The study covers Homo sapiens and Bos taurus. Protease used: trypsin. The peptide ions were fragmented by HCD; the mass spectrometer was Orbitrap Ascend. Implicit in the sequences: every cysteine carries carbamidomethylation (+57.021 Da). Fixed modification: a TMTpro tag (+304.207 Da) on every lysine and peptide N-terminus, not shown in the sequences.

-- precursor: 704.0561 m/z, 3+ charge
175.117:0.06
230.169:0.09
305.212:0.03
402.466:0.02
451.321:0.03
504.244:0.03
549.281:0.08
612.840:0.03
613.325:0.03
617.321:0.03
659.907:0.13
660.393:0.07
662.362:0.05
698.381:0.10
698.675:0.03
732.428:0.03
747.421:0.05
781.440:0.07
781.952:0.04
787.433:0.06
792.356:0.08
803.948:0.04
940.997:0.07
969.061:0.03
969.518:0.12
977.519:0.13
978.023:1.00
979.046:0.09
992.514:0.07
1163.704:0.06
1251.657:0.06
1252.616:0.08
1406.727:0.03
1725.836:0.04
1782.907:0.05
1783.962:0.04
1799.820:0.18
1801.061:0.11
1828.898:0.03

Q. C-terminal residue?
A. The residue is arginine (R).

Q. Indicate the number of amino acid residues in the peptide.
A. The peptide has 13 residues.

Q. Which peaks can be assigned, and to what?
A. 175.117 -> y1 +R, 504.244 -> y4 +SQN, 617.321 -> y5 +L, 787.433 -> y7 +AV, 659.907 -> y9²⁺ +KV, 781.440 -> y11²⁺ +QD, 549.281 -> b2 +ED, 792.356 -> b4 +QD, 612.840 -> b5²⁺ +K, 662.362 -> b6²⁺ +V, 747.421 -> b8²⁺ +AV, 803.948 -> b9²⁺ +L, 698.381 -> precursor-NH3³⁺, 305.212 -> tag ion

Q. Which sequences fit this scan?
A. EDQDKVAVLSQNR, secure, 99%